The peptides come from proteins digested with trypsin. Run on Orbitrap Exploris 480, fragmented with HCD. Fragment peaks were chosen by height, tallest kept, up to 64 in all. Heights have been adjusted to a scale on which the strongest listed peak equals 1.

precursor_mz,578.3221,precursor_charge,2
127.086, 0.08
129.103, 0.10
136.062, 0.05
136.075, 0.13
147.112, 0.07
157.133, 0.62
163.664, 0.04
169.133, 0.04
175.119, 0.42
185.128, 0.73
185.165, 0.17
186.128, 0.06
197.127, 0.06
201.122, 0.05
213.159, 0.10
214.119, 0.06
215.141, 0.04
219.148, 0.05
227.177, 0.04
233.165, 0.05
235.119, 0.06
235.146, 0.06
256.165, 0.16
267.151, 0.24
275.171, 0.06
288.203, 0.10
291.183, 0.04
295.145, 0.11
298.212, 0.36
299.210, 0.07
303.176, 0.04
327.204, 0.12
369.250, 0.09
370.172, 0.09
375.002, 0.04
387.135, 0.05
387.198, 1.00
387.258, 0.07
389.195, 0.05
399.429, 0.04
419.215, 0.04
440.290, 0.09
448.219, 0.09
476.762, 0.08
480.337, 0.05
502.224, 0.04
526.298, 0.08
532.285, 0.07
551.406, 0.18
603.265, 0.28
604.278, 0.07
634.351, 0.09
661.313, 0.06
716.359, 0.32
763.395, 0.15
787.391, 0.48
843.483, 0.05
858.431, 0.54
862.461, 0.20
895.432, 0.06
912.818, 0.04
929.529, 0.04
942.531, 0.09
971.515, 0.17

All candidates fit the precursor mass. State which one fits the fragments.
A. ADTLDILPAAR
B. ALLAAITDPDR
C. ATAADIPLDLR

B - ALLAAITDPDR. b and y ions with a match: 1 for A, 11 for B and 2 for C.

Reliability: 0.99
Marked peaks:
mz,ion
175.12,y1
387.20,y3
502.22,y4
716.36,y6
787.39,y7
858.43,y8
971.52,y9
185.13,b2
298.21,b3
369.25,b4
440.29,b5
370.17,y3-NH3
157.13,a2
227.18,int. LL
256.17,int. LAA